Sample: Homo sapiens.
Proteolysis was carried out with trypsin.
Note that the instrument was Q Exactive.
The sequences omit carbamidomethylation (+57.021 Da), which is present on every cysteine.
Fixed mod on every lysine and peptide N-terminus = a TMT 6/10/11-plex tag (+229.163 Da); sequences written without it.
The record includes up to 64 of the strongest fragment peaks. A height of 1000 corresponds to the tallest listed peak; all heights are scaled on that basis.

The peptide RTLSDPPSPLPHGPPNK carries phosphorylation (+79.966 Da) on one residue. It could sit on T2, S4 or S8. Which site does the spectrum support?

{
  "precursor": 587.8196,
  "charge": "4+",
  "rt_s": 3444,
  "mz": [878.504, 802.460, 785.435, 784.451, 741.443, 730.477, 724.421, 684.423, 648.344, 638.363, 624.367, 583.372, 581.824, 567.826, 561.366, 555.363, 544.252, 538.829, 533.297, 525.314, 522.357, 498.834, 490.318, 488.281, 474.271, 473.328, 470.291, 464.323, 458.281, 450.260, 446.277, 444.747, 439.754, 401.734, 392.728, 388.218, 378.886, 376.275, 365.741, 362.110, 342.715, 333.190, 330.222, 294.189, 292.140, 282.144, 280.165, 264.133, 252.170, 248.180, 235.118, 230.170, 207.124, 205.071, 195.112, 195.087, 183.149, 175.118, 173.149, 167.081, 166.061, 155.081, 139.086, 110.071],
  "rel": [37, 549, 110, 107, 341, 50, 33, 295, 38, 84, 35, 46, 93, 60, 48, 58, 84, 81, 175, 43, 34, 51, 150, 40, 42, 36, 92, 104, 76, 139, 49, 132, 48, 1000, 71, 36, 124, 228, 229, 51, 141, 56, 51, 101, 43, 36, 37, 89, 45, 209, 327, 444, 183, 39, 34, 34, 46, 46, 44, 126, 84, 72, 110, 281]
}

The modified site is S8, giving RTLSDPPS(ph)PLPHGPPNK. Modification at S8 explains b5^2 at 401.734, b6^2 at 450.260 and b5 at 802.460; modification at S4 does not. The site that agrees with b5^2 at 401.734, b6^2 at 450.260 and b5 at 802.460 is S8 and not T2.

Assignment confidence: 99%
Fragment ions: {"110.07": "immonium H", "155.08": "internal GP", "195.09": "internal HG", "195.11": "internal PP", "207.12": "internal PH-28", "230.17": "tag ion", "235.12": "internal PH", "292.14": "internal PHG", "294.19": "y3^2", "342.72": "y4^2", "362.11": "internal PPS(ph)", "376.28": "y1", "392.73": "b5-18^2", "401.73": "b5^2", "439.75": "y6^2", "450.26": "b6^2", "470.29": "b2-17", "488.28": "y7^2", "490.32": "y2", "533.30": "b8-98^2", "581.82": "b9-98^2", "583.37": "b3-17", "638.36": "b10-98^2", "684.42": "y4", "724.42": "y5-17", "741.44": "y5", "784.45": "b5-18", "785.44": "b5-17", "802.46": "b5", "878.50": "y6"}